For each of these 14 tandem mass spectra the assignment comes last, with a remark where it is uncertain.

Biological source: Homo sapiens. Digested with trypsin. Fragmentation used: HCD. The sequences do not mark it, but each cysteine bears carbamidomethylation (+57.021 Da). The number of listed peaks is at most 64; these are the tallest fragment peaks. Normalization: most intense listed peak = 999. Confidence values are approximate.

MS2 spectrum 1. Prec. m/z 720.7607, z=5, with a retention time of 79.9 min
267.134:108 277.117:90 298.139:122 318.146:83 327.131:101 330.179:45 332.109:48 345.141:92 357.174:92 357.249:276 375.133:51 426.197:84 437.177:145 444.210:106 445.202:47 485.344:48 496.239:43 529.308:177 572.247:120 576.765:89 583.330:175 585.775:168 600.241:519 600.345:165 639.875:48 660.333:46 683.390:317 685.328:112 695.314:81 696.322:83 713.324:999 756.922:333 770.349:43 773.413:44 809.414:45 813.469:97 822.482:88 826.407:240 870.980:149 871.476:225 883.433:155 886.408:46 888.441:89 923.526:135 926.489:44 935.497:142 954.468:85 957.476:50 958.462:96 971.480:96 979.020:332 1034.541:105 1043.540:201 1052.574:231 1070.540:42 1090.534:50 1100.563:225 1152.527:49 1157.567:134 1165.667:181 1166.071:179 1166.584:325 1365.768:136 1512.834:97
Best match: PHSDYIIGADTVMNESEDLFSLIETHEAKPLK [secure]
Mass error: +4.7 ppm; Explained intensity: 76%
Peak labels: y3 (357.249), y4 (485.344), y7 (822.482), y8 (923.526), y9 (1052.574), y10 (1165.667), y10++ (583.330), y11++ (639.875), y12 (1365.768), y12++ (683.390), y13 (1512.834), y13++ (756.922), y14++ (813.469), y15++ (870.980), y16++ (935.497), y17++ (979.020), y18++ (1043.540), y19++ (1100.563), y20++ (1166.071), b4 (437.177), b5 (600.241), b6 (713.324), b7 (826.407), b8 (883.433), b9 (954.468), b11++ (585.775), y16-H2O++ (926.489), y18-H2O++ (1034.541), y20-NH3++ (1157.567), b6-H2O (695.314), b11-H2O (1152.527), b11-H2O++ (576.765), a5 (572.247), a6 (685.328), internal SED (332.109), internal GADT (345.141), internal IGAD (357.174), internal MNE (375.133), y15++ isotope (871.476)

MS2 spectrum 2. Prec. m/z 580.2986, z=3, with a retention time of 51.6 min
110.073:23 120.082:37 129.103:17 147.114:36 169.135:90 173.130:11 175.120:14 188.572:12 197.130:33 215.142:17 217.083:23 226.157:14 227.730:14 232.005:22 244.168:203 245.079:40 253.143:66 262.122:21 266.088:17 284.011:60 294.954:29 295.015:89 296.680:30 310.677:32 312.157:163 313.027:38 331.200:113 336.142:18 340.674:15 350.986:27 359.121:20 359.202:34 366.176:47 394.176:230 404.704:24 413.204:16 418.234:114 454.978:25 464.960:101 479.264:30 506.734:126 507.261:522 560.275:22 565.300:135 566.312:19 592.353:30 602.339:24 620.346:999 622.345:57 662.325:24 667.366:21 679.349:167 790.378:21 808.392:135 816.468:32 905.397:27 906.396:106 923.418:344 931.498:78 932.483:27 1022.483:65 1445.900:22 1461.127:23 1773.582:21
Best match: [+42.0106]-VDHLLPVDENFSSPK [secure]
Mass error: +9.5 ppm; Explained intensity: 80%
Peak labels: y1 (147.114), y2 (244.168), y3 (331.200), y4 (418.234), y5 (565.300), y6 (679.349), y7 (808.392), y8 (923.418), y9 (1022.483), y10++ (560.275), b3 (394.176), b4 (507.261), b5 (620.346), b5++ (310.677), b6++ (359.202), b7 (816.468), b8 (931.498), y1-H2O (129.103), y2-H2O (226.157), y6-NH3 (662.325), y7-H2O (790.378), y8-NH3 (906.396), b5-H2O (602.339), a3 (366.176), a4 (479.264), a5 (592.353), internal PV-CO (169.135), internal PV (197.130), internal DE-CO (217.083), internal DE (245.079), internal NF (262.122), internal PVD (312.157), internal DEN (359.121), imm(H) (110.073), imm(F) (120.082)

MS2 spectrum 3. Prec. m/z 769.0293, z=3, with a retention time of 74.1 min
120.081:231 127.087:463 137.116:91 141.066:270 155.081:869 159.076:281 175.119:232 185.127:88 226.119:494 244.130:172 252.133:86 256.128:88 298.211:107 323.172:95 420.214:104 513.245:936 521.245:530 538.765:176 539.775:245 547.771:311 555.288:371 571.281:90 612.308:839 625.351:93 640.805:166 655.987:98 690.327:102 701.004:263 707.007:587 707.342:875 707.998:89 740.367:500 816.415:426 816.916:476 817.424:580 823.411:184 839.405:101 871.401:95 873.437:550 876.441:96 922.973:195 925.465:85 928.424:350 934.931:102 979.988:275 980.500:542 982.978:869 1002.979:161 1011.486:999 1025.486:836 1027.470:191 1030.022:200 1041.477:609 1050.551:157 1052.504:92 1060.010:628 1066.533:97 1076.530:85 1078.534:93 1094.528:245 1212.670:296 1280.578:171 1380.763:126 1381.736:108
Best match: GEPGPGGRPGFPGTPGM[+15.9949]QGPPGER [favoured]
Peak labels: y1 (175.119), y5 (555.288), y6 (612.308), y7 (740.367), y10 (1041.477), y10++ (521.245), y20++ (982.978), y21++ (1011.486), y22++ (1060.010), y22+++ (707.007), y8-CH4SO (823.411), y11-CH4SO (1078.534), y21-NH3++ (1002.979), b8-H2O (690.327), a2 (159.076), a3 (256.128), internal PGP (252.133), imm(F) (120.081), y22+++ isotope (707.342)

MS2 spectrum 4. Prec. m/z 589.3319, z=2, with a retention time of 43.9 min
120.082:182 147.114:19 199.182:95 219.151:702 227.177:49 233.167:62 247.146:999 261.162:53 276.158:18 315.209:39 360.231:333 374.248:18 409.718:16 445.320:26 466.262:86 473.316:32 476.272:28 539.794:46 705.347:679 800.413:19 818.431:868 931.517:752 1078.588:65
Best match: VFIINN[+0.9840]SLEK [uncertain]; alternatively VFIIN[+0.9840]NSLEK [uncertain]
Peak labels (best match): y1 (147.114), y2 (276.158), y4 (476.272), y6 (705.347), y7 (818.431), y7++ (409.718), y8 (931.517), y8++ (466.262), y9 (1078.588), y9++ (539.794), b2 (247.146), b3 (360.231), b4 (473.316), y7-H2O (800.413), a2 (219.151), a4 (445.320), internal II-CO (199.182), internal II (227.177), internal FI-CO (233.167), internal FI (261.162), internal FII (374.248), imm(F) (120.082)

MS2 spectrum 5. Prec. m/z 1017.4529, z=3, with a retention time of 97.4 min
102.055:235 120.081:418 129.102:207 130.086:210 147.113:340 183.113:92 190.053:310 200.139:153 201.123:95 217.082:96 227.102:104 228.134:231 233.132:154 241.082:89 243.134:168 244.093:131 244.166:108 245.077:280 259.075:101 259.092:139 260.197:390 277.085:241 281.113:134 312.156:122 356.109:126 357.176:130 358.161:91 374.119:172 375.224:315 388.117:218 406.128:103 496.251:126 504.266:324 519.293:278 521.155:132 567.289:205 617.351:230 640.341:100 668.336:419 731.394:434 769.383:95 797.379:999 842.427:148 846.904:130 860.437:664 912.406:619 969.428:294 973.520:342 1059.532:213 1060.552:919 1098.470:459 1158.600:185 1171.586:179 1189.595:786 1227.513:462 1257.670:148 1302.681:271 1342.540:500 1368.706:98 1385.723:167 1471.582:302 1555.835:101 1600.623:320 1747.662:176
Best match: QVERATEDGEEDEEMIESIENLEDLK [probable]
Mass error: -6.2 ppm; Explained intensity: 77%
Peak labels: y1 (147.113), y2 (260.197), y3 (375.224), y4 (504.266), y5 (617.351), y6 (731.394), y7 (860.437), y8 (973.520), y9 (1060.552), y10 (1189.595), y11 (1302.681), b2 (228.134), b3 (357.176), y1-H2O (129.102), y1-NH3 (130.086), y7-H2O (842.427), y10-H2O (1171.586), b4-NH3 (496.251), b5-NH3 (567.289), b6-NH3 (668.336), b7-NH3 (797.379), b8-NH3 (912.406), b9-NH3 (969.428), b10-NH3 (1098.470), b11-NH3 (1227.513), b12-NH3 (1342.540), b13-NH3 (1471.582), b14-NH3 (1600.623), a2 (200.139), internal SI-H2O (183.113), internal SI (201.123), internal ES (217.082), internal EE-H2O (241.082), internal IE (243.134), internal EN (244.093), internal ED (245.077), internal EE (259.092), internal EED-H2O (356.109), internal LED (358.161), internal EED (374.119), imm(E) (102.055)

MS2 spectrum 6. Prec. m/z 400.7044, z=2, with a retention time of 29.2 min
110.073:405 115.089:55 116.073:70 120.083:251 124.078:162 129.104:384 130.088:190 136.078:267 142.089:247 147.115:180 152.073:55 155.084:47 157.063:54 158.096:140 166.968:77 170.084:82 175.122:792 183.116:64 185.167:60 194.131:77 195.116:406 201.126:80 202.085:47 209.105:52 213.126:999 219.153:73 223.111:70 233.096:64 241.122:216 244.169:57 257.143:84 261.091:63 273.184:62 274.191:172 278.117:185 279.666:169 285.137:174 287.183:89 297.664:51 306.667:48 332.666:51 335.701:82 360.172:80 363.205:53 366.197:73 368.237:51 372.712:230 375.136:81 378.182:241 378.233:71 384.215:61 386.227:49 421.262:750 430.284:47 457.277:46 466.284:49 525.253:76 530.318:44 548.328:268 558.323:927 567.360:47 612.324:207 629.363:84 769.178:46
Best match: [+42.0106]-EAHFVR [probable]
Mass error: -4.3 ppm; Explained intensity: 35%
Peak labels: y1 (175.122), y2 (274.191), y3 (421.262), y4 (558.323), y4++ (279.666), y5 (629.363), y1-NH3 (158.096), imm(H) (110.073), imm(F) (120.083)

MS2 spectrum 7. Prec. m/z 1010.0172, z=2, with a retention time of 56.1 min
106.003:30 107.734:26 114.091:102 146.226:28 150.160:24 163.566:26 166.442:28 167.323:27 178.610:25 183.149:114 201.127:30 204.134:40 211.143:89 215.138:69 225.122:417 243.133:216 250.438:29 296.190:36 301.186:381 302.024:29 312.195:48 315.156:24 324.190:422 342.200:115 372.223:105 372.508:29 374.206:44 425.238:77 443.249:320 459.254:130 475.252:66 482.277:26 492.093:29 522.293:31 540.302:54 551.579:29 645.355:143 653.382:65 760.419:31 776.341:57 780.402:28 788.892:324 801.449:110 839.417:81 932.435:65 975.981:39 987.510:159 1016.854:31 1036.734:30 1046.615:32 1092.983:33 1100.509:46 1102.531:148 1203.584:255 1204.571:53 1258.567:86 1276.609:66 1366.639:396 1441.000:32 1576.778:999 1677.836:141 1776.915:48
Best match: [+42.0106]-VTVTPIYTDGEGVSVSAPGK [secure]
Mass error: -0.5 ppm; Explained intensity: 83%
Peak labels: y2 (204.134), y3 (301.186), y4 (372.223), y5 (459.254), y7 (645.355), y9 (801.449), y11 (987.510), y12 (1102.531), y13 (1203.584), y14 (1366.639), y16 (1576.778), y16++ (788.892), y17 (1677.836), y17++ (839.417), y18 (1776.915), b2 (243.133), b3 (342.200), b4 (443.249), b5 (540.302), b6 (653.382), b2-H2O (225.122), b3-H2O (324.190), b4-H2O (425.238), b5-H2O (522.293), a1 (114.091), a2 (215.138), internal PI-CO (183.149), internal PI (211.143), internal PIY (374.206), internal TPIY (475.252)

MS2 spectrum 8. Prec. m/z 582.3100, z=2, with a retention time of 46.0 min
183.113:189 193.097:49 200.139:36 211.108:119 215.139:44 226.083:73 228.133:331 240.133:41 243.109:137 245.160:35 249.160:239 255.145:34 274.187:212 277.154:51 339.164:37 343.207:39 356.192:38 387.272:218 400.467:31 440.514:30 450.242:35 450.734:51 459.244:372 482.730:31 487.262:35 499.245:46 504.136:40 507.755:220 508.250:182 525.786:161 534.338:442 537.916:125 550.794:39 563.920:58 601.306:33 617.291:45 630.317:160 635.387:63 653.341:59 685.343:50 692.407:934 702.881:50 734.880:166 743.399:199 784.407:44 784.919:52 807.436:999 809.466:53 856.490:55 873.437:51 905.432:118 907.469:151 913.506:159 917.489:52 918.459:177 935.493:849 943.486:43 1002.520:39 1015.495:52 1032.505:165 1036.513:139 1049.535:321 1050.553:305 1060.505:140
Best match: INQDGTFLVR with an M+1 precursor [probable]
Explained intensity: 58%
Peak labels: y2 (274.187), y3 (387.272), y4 (534.338), y5 (635.387), y6 (692.407), y7 (807.436), y8 (935.493), y9 (1049.535), b2 (228.133), b3 (356.192), y8-H2O (917.489), y8-NH3 (918.459), y8-H2O++ (459.244), y9-NH3 (1032.505), b2-NH3 (211.108), b3-NH3 (339.164), a2 (200.139), internal NQ (243.109)

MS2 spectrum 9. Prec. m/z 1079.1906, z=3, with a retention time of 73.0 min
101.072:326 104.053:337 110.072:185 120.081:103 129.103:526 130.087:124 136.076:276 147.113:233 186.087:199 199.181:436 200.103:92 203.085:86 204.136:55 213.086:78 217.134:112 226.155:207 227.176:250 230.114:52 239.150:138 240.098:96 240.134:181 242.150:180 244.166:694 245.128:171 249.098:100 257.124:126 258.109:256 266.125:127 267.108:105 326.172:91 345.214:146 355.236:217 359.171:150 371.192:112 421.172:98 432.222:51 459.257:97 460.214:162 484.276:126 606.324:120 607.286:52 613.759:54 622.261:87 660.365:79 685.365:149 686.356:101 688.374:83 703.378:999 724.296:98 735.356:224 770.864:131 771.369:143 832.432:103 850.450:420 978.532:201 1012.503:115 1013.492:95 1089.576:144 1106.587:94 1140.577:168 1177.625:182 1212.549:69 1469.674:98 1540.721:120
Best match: ILQEYVEHQVDDAMMANAAQKFPFNTPK [secure]
Mass error: +0.7 ppm; Explained intensity: 88%
Peak labels: y1 (147.113), y2 (244.166), y3 (345.214), y4 (459.257), y5 (606.324), y6 (703.378), y7 (850.450), y8 (978.532), y9 (1106.587), y10 (1177.625), b2 (227.176), b3 (355.236), b4 (484.276), b8 (1012.503), b9 (1140.577), b12 (1469.674), b12++ (735.356), b13 (1540.721), b13++ (770.864), y1-H2O (129.103), y1-NH3 (130.087), y2-H2O (226.155), y6-H2O (685.365), y6-NH3 (686.356), y7-H2O (832.432), y9-NH3 (1089.576), a2 (199.181), internal AN (186.087), internal AQ (200.103), internal AM (203.085), internal FP-CO (217.134), internal QE-CO (230.114), internal QE-H2O (240.098), internal LQ (242.150), internal FP (245.128), internal EH-H2O (249.098), internal ANA (257.124), internal QE (258.109), internal HQ (266.125), internal EH (267.108), internal PFN (359.171), internal LQE (371.192), internal QEY (421.172), imm(Q) (101.072), imm(M) (104.053), imm(H) (110.072), imm(F) (120.081), imm(Y) (136.076), b13++ isotope (771.369)

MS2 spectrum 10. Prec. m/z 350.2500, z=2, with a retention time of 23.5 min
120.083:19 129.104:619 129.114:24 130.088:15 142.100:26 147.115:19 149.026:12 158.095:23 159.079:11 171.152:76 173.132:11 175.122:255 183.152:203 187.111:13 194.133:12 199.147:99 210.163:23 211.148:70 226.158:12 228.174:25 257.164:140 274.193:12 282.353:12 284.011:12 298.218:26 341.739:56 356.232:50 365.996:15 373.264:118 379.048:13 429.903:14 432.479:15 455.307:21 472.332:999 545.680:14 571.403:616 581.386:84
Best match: KVVVVR [uncertain]
Peak labels: y1 (175.122), y4 (472.332), y5 (571.403), b2 (228.174), y1-NH3 (158.095), y2-NH3 (257.164), y3-NH3 (356.232), b2-H2O (210.163), b2-NH3 (211.148), precursor-NH3++ (341.739), imm(R) (129.114)

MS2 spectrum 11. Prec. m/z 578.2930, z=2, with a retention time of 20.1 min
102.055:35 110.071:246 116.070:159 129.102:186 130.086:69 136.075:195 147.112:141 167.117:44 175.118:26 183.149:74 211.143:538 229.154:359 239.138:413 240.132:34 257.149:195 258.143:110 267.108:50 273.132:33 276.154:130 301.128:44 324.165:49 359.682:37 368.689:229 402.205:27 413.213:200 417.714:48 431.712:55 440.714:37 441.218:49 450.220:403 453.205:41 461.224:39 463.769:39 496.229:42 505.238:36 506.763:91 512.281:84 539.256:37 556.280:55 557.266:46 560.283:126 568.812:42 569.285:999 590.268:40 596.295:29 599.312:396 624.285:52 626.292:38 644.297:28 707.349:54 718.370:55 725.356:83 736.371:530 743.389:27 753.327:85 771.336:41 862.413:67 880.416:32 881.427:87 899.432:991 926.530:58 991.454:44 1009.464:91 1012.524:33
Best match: [+42.0106]-TLYHSVHEK [secure]
Mass error: -0.5 ppm; Explained intensity: 83%
Peak labels: y1 (147.112), y2 (276.154), y3 (413.213), y4 (512.281), y5 (599.312), y6 (736.371), y6++ (368.689), y7 (899.432), y7++ (450.220), y8 (1012.524), y8++ (506.763), b2 (257.149), b4 (557.266), b5 (644.297), b7++ (440.714), b8 (1009.464), b8++ (505.238), y1-H2O (129.102), y1-NH3 (130.086), y2-H2O (258.143), y6-H2O++ (359.682), y7-H2O (881.427), y7-H2O++ (441.218), b2-H2O (239.138), b3-H2O (402.205), b4-H2O (539.256), b5-H2O (626.292), b6-H2O (725.356), b7-H2O (862.413), b7-H2O++ (431.712), b8-H2O (991.454), b8-H2O++ (496.229), a1 (116.070), a2 (229.154), precursor-H2O++ (569.285), internal HE (267.108), internal YH-CO (273.132), internal YH (301.128), internal HSV (324.165), internal SVHE (453.205), internal HSVH (461.224), imm(E) (102.055), imm(H) (110.071), imm(Y) (136.075)

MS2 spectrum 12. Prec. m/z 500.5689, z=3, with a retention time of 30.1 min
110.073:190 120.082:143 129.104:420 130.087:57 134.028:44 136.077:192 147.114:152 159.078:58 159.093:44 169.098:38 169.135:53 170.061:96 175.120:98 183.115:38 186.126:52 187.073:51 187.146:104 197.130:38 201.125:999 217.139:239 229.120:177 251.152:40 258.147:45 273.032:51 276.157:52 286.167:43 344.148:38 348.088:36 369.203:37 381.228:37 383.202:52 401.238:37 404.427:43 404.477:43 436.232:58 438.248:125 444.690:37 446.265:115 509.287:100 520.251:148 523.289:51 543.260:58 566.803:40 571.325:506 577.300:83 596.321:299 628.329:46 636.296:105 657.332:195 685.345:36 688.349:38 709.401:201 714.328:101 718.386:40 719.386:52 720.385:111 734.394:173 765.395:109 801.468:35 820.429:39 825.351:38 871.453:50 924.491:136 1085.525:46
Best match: DLDACSQ[+0.9840]LSAGPHK [secure]
Mass error: +8.4 ppm; Explained intensity: 42%
Peak labels: y1 (147.114), y3 (381.228), y4 (438.248), y5 (509.287), y6 (596.321), y7 (709.401), y10++ (543.260), y12++ (636.296), b2 (229.120), b3 (344.148), y1-H2O (129.104), y1-NH3 (130.087), a2 (201.125), imm(H) (110.073)

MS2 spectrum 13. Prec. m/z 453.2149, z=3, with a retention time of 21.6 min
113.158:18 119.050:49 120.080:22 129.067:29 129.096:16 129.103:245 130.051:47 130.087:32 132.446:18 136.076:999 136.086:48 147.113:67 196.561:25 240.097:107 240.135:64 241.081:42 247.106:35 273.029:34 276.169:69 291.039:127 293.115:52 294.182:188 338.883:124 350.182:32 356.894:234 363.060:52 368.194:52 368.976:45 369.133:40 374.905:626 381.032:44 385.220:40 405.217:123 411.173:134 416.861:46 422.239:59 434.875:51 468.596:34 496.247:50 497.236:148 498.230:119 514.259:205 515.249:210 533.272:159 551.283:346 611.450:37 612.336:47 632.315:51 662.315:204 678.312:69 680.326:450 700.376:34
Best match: KQQ[+0.9840]EYEEQFK [favoured]; alternatively KQ[+0.9840]QEYEEQFK [outside chance]
Peak labels (best match): y1 (147.113), y2 (294.182), y3 (422.239), y4 (551.283), y5 (680.326), b4 (515.249), b5 (678.312), y1-H2O (129.103), y1-NH3 (130.087), y2-H2O (276.169), y3-NH3 (405.217), y4-H2O (533.272), y5-H2O (662.315), b2-NH3 (240.135), b2-H2O++ (120.080), b3-H2O (368.194), b4-H2O (497.236), internal EY (293.115), imm(Y) (136.076)

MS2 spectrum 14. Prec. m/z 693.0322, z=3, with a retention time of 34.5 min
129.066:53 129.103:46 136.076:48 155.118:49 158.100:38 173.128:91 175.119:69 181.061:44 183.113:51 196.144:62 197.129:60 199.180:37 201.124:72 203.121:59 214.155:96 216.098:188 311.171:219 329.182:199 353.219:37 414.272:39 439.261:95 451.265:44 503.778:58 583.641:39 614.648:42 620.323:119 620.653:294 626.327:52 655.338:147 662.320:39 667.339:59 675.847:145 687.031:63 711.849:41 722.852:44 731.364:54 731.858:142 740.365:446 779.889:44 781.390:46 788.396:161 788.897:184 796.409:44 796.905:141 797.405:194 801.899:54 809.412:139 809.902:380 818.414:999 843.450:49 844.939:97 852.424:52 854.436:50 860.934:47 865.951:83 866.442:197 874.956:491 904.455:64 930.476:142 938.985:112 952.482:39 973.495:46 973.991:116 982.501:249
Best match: LSQIGVENTEENRRLYR [secure]
Mass error: +1.7 ppm; Explained intensity: 69%
Peak labels: y1 (175.119), y3 (451.265), y6++ (439.261), y7++ (503.778), y10++ (675.847), y11++ (740.365), y13++ (818.414), y14++ (874.956), y14+++ (583.641), y15++ (938.985), y15+++ (626.327), y16++ (982.501), y16+++ (655.338), b2 (201.124), b3 (329.182), y10-NH3++ (667.339), y11-H2O++ (731.364), y11-NH3++ (731.858), y12-NH3++ (781.390), y13-H2O++ (809.412), y13-NH3++ (809.902), y14-H2O++ (865.951), y14-NH3++ (866.442), y15-NH3++ (930.476), y16-H2O++ (973.495), y16-NH3++ (973.991), b2-H2O (183.113), b3-H2O (311.171), a2 (173.128), precursor-H2O+++ (687.031), internal SQ (216.098), imm(Y) (136.076)